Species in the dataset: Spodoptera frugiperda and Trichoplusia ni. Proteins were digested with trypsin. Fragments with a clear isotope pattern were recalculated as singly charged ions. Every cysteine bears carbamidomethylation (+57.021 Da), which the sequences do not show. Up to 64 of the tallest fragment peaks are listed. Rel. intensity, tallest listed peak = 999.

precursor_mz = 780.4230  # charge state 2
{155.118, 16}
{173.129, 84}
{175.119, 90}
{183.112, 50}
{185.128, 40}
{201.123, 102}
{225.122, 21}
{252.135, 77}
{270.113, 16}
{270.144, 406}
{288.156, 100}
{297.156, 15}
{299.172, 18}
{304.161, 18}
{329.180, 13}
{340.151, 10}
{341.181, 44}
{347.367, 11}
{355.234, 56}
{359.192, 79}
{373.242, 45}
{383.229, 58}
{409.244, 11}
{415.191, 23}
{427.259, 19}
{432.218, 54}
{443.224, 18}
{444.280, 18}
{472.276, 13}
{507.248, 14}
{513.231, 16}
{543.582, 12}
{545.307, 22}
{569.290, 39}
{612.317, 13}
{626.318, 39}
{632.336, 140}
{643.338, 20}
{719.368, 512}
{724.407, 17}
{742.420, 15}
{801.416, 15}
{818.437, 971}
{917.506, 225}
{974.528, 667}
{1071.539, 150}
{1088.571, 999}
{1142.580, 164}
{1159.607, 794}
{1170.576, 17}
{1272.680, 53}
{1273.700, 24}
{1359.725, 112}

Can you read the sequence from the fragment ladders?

Charge 2+ and m/z 780.4230 put the neutral mass of the precursor at 1558.831 Da.

y series, C-terminal end first, starting from the mass of water plus a proton (19.018):
y1 175.119: +156.101 = R
y2 304.161: +129.042 = E
y3 432.218: +128.057 = Q
y4 545.307: +113.089 = L/I
y5 632.336: +87.029 = S
y6 719.368: +87.032 = S
y7 818.437: +99.069 = V
y8 917.506: +99.069 = V
y9 974.528: +57.022 = G
y10 1088.571: +114.043 = N
y11 1159.607: +71.036 = A
y12 1272.680: +113.073 = L/I
y13 1359.725: +87.045 = S
MH+ exceeds the last y ion by 200.11, corresponding to a mass that would fit L/I + S, or T + V

Take a proton (1.007) as the start and read the b series from the N-terminus:
b2 201.123: +200.116 = a mass that would fit L/I + S, or T + V
b3 288.156: +87.033 = S
b5 472.276: +184.120 = a mass that would fit A + L/I
b7 643.338: +171.062 = a mass that would fit G + N

These singly charged ions give only part of the sequence: [gap 200.116]SLANGVVSSLQER. Mass does not tell L from I, so L stands for either.

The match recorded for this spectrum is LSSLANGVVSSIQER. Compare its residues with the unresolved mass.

200.116 Da is LS, whose residues add up to 200.116.
The whole peptide comes to 1558.831 Da, against 1558.831 measured.

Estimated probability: 99%
Explained peaks:
* 173.129 = a2
* 175.119 = y1
* 183.112 = b2-H2O
* 185.128 = internal LA
* 201.123 = b2
* 270.144 = b3-H2O
* 288.156 = b3
* 299.172 = internal LAN
* 304.161 = y2
* 329.180 = internal SIQ
* 359.192 = internal SSLA
* 383.229 = b4-H2O
* 415.191 = y3-NH3
* 432.218 = y3
* 444.280 = a5
* 472.276 = b5
* 545.307 = y4
* 569.290 = b6-NH3
* 626.318 = b7-NH3
* 632.336 = y5
* 643.338 = b7
* 719.368 = y6
* 801.416 = y7-NH3
* 818.437 = y7
* 917.506 = y8
* 974.528 = y9
* 1071.539 = y10-NH3
* 1088.571 = y10
* 1142.580 = y11-NH3
* 1159.607 = y11
* 1272.680 = y12
* 1359.725 = y13